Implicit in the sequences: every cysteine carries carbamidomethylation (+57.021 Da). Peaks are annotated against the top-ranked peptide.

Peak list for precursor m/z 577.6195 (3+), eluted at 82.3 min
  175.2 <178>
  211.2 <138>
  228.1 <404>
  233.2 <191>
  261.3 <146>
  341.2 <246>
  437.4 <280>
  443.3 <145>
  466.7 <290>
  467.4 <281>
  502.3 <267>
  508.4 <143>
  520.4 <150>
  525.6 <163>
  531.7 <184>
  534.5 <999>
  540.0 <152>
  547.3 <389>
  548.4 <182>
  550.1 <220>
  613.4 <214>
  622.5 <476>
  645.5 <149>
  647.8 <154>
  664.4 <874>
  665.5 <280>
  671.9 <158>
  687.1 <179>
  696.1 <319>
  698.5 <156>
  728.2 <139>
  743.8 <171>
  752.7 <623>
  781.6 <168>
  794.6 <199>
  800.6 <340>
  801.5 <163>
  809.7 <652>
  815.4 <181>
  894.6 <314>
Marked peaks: 534.5 b9^2+, 664.4 y5, 809.7 y13^2+, 752.7 y12^2+, 622.5 y10^2+, 228.1 b2, 547.3 y4-H2O, 800.6 y13-H2O^2+, 696.1 y11^2+, 437.4 y3, 665.5 y5 13C, 502.3 y8^2+, 341.2 b3, 175.2 y1, 647.8 b11^2+, 211.2 b2-NH3
Sequence: INLFDSPLEVQYVR with a calcium ion in place of two protons (+37.947 Da); the site is not settled
Probability correct: 90%

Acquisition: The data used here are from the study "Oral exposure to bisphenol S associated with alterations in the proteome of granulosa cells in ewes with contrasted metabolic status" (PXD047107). The sample comes from Ovis aries. Conditions of this sample: strain: Ile-de-France; material: granulosa cells from preovulatory follicles; fraction: gel band 1. Protease for the digest: trypsin. For these measurements the instrument was LTQ Orbitrap Velos. Fragment m/z values are accurate only to about 0.5.